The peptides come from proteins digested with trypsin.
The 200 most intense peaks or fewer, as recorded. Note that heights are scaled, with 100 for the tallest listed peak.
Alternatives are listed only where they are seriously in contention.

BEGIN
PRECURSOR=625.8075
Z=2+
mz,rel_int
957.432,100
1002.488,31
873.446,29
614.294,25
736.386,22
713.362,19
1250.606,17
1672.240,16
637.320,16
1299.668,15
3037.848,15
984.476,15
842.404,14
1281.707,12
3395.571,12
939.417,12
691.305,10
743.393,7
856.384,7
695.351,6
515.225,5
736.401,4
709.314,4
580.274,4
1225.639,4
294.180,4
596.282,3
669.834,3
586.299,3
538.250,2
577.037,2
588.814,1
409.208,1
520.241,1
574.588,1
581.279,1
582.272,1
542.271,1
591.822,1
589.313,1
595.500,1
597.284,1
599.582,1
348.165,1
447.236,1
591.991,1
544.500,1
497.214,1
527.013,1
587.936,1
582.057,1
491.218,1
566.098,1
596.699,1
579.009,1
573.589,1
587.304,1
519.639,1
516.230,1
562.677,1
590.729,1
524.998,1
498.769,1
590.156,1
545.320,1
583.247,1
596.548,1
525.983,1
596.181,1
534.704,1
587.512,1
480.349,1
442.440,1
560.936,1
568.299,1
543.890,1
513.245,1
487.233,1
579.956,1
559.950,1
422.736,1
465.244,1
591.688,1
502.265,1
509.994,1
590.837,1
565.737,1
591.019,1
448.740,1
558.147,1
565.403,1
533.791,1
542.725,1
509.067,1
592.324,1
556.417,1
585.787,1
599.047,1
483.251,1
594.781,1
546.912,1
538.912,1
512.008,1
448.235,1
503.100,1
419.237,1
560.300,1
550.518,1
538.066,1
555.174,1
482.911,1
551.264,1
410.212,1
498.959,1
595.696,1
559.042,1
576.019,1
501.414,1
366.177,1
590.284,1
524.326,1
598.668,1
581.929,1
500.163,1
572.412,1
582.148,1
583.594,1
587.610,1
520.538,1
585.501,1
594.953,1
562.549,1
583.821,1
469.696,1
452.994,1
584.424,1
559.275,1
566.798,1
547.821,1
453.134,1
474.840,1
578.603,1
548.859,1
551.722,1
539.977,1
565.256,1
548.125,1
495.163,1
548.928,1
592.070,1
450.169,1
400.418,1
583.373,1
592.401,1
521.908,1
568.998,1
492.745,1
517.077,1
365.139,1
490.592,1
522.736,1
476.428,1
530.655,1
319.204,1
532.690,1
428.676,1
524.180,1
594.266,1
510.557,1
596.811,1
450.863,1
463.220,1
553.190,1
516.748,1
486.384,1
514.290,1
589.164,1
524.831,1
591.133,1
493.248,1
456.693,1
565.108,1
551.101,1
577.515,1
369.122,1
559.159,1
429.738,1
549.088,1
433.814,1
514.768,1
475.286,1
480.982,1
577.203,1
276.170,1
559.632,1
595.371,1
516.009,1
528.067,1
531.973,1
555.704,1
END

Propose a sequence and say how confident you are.
TFEHVVEDFK
ID confidence: confident, 99%
Alternative assignments: none

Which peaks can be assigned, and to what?
957.432 -> b8+, 1002.488 -> y8+, 873.446 -> y7+, 614.294 -> b5+, 736.386 -> y6+, 713.362 -> b6+, 1250.606 -> prec+, 637.320 -> y5+, 984.476 -> y8-H2O+, 842.404 -> b7+, 939.417 -> b8-H2O+, 695.351 -> b6-H2O+, 515.225 -> b4+, 294.180 -> y2+, 596.282 -> b5-H2O+, 586.299 -> a5+, 538.250 -> y4+, 409.208 -> y3+, 520.241 -> y4-H2O+, 348.165 -> internal-EHV-H2O, 497.214 -> b4-H2O+, 587.304 -> a5+ isotope, 516.230 -> b4+ isotope, 513.245 -> internal-FEHV, 487.233 -> a4+, 465.244 -> internal-EHVV, 410.212 -> y3+ isotope, 366.177 -> internal-EHV, 492.745 -> y8-H2O++, 493.248 -> y8-H2O++ isotope, 276.170 -> y2-H2O+

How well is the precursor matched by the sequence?
The deviation from the calculated m/z of 625.8062 is +2.0 ppm.

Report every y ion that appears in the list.
y2, y3, y4, y5, y6, y7 and y8.

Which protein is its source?
Ribonuclease R (rnr, Q185A2), residues 387 to 396.

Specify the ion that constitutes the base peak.
mz=957.432; ion=b8+; description=the first 8 residues (TFEHVVED), charge 1+